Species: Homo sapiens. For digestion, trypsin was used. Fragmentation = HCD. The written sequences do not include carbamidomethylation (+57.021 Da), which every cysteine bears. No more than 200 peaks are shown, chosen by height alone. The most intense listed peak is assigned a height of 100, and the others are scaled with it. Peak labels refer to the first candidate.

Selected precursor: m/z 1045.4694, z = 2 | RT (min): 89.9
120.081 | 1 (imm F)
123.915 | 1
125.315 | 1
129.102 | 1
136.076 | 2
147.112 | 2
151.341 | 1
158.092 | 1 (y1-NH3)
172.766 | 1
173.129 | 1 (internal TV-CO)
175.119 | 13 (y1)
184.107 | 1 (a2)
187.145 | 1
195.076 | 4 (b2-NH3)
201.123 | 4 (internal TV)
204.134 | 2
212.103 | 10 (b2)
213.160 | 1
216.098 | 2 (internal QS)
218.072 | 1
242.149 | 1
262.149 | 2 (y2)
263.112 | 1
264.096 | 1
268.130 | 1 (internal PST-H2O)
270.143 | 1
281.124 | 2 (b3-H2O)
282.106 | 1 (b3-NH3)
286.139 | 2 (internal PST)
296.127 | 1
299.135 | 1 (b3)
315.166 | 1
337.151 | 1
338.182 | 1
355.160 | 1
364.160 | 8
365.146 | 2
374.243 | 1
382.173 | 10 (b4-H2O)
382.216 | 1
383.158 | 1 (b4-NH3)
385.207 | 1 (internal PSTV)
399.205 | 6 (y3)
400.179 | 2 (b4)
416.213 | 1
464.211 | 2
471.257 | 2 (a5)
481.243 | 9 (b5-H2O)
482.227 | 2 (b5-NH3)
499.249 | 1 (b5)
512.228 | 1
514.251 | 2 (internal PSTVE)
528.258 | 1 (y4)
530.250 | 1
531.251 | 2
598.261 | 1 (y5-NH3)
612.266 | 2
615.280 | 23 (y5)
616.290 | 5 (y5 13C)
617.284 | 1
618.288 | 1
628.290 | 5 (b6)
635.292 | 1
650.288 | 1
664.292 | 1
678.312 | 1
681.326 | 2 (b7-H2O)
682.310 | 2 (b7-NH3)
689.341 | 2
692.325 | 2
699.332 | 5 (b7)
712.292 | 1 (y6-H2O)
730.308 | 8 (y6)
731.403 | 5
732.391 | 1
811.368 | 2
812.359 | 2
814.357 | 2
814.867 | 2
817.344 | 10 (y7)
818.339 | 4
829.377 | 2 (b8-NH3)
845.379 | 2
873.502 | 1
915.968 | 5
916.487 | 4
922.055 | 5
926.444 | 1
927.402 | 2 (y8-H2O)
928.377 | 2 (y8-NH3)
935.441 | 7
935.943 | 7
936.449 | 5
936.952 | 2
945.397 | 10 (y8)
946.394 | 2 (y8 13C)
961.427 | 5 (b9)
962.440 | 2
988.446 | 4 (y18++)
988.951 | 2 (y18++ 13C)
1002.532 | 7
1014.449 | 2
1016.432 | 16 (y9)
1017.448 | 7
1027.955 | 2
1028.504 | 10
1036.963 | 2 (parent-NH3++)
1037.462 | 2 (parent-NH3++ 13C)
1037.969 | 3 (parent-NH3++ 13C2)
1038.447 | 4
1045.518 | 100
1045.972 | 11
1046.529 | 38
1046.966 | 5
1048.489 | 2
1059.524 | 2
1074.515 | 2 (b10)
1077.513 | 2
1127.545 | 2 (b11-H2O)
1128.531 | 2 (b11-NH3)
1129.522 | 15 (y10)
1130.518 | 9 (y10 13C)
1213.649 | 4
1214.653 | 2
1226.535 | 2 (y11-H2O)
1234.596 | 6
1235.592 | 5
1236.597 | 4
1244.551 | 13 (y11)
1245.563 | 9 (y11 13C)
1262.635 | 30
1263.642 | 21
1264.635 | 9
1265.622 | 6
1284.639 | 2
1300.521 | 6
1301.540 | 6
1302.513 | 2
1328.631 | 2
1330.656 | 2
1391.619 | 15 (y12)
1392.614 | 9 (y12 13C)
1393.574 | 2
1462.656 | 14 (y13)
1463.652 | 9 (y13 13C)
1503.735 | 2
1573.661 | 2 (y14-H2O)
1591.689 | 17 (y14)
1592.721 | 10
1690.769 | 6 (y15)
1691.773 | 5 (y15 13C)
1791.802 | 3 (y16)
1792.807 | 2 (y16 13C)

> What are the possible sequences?
NPSTVEAFDLAQSN(deam)SEHSR
Confidence: 0.99

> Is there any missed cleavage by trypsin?
None present.

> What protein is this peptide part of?
Phosphoribosylformylglycinamidine synthase (PFAS, O15067), residues 213 to 231.

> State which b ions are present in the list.
b2, b3, b4, b5, b6, b7, b9 and b10.

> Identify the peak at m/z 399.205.
What appears at m/z 399.205 is y3, namely the last 3 residues (HSR), charge 1+.